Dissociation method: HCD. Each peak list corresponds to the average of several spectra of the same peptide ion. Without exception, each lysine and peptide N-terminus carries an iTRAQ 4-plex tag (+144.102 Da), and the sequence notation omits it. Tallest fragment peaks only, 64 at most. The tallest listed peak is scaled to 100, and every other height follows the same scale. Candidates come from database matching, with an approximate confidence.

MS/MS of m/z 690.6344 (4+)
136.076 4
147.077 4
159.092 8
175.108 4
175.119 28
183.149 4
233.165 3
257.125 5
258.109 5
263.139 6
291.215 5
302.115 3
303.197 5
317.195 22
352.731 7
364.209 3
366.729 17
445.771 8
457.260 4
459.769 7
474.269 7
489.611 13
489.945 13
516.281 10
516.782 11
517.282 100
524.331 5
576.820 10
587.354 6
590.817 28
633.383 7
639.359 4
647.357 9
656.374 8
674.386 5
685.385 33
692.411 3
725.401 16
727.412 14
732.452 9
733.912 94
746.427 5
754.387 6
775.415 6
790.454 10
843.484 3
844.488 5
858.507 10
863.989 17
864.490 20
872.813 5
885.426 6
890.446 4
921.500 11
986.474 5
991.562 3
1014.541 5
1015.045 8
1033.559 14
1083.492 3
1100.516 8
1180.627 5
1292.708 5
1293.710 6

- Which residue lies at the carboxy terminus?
  Arginine, symbol R.

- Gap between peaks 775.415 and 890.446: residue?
  The peaks are 115.031 apart, matching aspartate (D) with residue mass 115.027.

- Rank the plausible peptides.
  1. SKEVWDFLPPIIRDQLLMDR (0.99)

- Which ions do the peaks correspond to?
  175.12 y1; 647.36 y5; 775.42 y6; 890.45 y7; 685.39 y11(2+); 457.26 y11(3+); 733.91 y12(2+); 489.61 y12(3+); 790.45 y13(2+); 863.99 y14(2+); 921.50 y15(2+); 1014.54 y16(2+); 633.38 b3; 317.20 b3(2+); 732.45 b4; 366.73 b4(2+); 459.77 b5(2+); 1033.56 b6; 517.28 b6(2+); 1180.63 b7; 590.82 b7(2+); 1293.71 b8; 725.40 y12-NH3(2+); 302.12 WD internal; 692.41 PPIIRD internal; 159.09 W immonium; 489.95 y12(3+) isotope; 864.49 y14(2+) isotope; 1015.05 y16(2+) isotope

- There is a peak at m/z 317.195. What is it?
  The peak at m/z 317.195 is the ion b3(2+), which here means the first 3 residues (SKE), charge 2+.

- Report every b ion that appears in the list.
  b3, b4, b5, b6, b7 and b8.

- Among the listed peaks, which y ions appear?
  y1, y5, y6, y7, y11, y12, y13, y14, y15 and y16.